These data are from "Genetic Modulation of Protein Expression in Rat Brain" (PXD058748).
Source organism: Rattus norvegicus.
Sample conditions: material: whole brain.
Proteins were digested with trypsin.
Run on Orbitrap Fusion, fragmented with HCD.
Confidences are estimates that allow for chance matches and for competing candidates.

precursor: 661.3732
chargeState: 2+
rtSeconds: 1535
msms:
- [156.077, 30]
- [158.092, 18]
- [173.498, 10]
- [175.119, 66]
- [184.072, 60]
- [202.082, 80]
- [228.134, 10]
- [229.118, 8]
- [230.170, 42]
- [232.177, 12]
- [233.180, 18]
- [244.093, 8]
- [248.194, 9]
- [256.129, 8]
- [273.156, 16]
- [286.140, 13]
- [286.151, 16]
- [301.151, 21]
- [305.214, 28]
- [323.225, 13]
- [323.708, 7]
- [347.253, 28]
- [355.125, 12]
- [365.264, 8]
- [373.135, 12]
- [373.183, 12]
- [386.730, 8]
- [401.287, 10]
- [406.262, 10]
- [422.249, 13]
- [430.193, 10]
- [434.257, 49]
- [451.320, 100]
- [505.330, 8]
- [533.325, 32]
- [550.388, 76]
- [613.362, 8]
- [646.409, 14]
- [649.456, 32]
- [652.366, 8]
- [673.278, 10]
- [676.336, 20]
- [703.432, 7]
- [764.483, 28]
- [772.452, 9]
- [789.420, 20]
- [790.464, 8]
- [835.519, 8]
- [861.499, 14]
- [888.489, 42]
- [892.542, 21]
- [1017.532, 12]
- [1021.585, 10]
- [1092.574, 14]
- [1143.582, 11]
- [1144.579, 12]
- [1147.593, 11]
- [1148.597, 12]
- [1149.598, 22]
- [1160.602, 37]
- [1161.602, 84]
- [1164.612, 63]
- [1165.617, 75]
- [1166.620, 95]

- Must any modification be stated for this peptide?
  The answer is yes: a TMTpro tag on the N-terminus.

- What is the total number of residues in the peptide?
  A total of 11 residues.

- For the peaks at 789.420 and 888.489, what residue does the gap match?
  The observed gap, 99.069, agrees with the residue mass of valine (V), 99.068.

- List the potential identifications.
  [TMTpro]-EVLGSAASGAR (prob. 99%)

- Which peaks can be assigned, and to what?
  175.119 → y(1)+
676.336 → y(8)+
789.420 → y(9)+
888.489 → y(10)+
434.257 → b(1)+
533.325 → b(2)+
646.409 → b(3)+
703.432 → b(4)+
790.464 → b(5)+
861.499 → b(6)+
158.092 → y(1)-NH3+
286.151 → y(3)-NH3+
373.183 → y(4)-NH3+
772.452 → b(5)-H2O+
406.262 → a(1)+
505.330 → a(2)+
652.366 → precursor-H2O++
305.214 → whole tag

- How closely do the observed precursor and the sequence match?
  The calculated value is m/z 661.3734, and the resulting error is -0.3 ppm.

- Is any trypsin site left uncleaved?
  None were missed.